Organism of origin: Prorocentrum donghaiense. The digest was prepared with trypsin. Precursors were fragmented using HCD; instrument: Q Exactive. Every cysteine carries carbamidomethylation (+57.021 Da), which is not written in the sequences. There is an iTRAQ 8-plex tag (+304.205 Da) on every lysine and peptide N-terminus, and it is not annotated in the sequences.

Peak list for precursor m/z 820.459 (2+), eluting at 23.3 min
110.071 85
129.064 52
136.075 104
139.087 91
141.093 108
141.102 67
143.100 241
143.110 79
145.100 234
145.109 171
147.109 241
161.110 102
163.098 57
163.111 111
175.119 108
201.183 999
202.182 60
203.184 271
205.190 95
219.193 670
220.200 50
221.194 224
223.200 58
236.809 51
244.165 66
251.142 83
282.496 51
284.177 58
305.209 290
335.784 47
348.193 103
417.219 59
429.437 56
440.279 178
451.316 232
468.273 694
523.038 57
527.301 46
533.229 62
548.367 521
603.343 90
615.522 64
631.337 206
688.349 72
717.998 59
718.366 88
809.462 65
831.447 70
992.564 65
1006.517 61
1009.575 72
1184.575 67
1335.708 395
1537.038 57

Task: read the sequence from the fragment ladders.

Converting the precursor at m/z 820.459 (2+) to neutral mass gives 1638.903 Da.

y ladder (C-terminus first), start = water + proton (19.018):
y1 451.316: +432.298 = K(+304.21)
y2 548.367: +97.051 = P
y ion 809.462: +261.095 = a mass that would fit C(+57.02) + T, or F + N, or M(+15.99) + N
y ion 1009.575: +200.113 = a mass that would fit L/I + S, or T + V
From: last y ion; to: whole peptide (MH+); difference: 630.34 = possibly Y + Y, after taking off the terminal +304.21

The b ladder begins at 1.007 (a proton) and is read from the N-terminus:
b1 468.273: +467.266 = Y with the terminal +304.21
b2 631.337: +163.064 = Y
b3 718.366: +87.029 = S
b4 831.447: +113.081 = L/I

Reading, N- to C-terminus: YYSL<261.095>PK (unresolved stretches are given as masses). L = Leu or Ile.

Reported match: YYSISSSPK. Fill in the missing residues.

Gap 261.095 -> SSS (261.096)
The whole peptide comes to 1638.908 Da, against 1638.903 measured.

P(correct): 0.99
Peak labels:
- imm(Y), 136.08
- cleaved tag, 305.21
- a1, 440.28
- y1, 451.32
- b1, 468.27
- y2, 548.37
- a2, 603.34
- b2, 631.34
- b3, 718.37
- y5, 809.46
- b4, 831.45
- y7, 1009.58